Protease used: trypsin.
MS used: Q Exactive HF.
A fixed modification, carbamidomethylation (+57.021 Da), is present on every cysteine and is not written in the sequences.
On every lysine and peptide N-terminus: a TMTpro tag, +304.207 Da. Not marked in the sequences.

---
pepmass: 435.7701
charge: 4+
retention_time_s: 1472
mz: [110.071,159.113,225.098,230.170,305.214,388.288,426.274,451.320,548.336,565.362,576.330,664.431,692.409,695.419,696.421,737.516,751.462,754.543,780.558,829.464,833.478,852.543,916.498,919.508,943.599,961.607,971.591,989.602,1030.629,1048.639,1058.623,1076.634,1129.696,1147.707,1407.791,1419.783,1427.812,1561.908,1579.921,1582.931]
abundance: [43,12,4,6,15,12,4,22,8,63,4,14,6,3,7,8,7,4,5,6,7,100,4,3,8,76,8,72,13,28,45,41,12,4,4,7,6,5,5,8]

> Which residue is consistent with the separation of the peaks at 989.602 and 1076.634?
The gap is 87.032, which matches serine (S), residue mass 87.032.

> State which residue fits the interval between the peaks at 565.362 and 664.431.
The residue matching the gap of 99.069 is valine (V), residue mass 99.068.

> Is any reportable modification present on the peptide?
No modification to report.

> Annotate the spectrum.
451.320 y1 +K
565.362 y2 +N
664.431 y3 +V
751.462 y4 +S
737.516 b1 +K
852.543 b2 +D
989.602 b3 +H
1076.634 b4 +S
548.336 y2-NH3
971.591 b3-H2O
1058.623 b4-H2O
961.607 a3
1048.639 a4
225.098 internal HS
110.071 imm H
305.214 cleaved tag

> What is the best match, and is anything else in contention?
#1 KDHSVNK (very strong, 99%)